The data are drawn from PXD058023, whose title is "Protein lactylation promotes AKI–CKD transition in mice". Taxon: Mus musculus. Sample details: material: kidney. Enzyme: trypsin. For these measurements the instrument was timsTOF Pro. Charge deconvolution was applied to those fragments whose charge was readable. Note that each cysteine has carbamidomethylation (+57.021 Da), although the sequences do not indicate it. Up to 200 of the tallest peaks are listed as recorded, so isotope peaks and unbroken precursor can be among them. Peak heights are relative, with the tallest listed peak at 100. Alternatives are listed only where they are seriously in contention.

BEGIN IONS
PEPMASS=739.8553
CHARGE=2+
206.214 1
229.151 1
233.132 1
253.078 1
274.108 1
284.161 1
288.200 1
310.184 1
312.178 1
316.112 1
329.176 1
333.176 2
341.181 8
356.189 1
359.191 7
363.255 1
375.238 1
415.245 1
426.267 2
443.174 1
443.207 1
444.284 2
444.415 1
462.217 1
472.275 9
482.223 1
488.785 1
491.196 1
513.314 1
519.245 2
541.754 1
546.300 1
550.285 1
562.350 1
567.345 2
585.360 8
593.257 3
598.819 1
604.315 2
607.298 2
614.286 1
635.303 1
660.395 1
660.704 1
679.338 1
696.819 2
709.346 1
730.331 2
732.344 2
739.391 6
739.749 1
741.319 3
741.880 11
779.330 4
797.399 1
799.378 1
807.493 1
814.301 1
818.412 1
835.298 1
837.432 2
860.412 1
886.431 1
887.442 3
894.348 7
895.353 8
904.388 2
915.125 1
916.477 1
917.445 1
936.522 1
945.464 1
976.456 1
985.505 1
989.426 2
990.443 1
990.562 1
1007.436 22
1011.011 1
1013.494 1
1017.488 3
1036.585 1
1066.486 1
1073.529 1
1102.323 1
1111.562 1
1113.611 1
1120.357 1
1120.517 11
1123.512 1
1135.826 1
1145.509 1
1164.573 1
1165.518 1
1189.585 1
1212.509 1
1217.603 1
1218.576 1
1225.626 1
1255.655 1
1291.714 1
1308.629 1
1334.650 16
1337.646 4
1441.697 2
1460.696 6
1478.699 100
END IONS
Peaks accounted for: 333.176 -> y3, 462.217 -> y4, 593.257 -> y5, 779.330 -> y7, 894.348 -> y8, 1007.436 -> y9, 1120.517 -> y10, 1334.650 -> y11, 359.191 -> b3, 472.275 -> b4, 585.360 -> b5, 1017.488 -> b9, 989.426 -> y9-H2O, 341.181 -> b3-H2O, 567.345 -> b5-H2O, 797.399 -> b7-H2O, 444.284 -> a4, 1478.699 -> p, 316.112 -> internal-EAD
Leading candidate: GSK[+86.0368]LLDDAMEADK (90%)
Modifications: hydroxyisobutyrylation on K3 | Formula: C61H103N15O25S | Monoisotopic mass: 1477.6970 Da | Matched intensity: 64% | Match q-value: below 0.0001 | Protein: Glyoxalase domain-containing protein 4 (Glod4, Q9CPV4) | Taxon: Mus musculus | Neutral mass: 1477.696 Da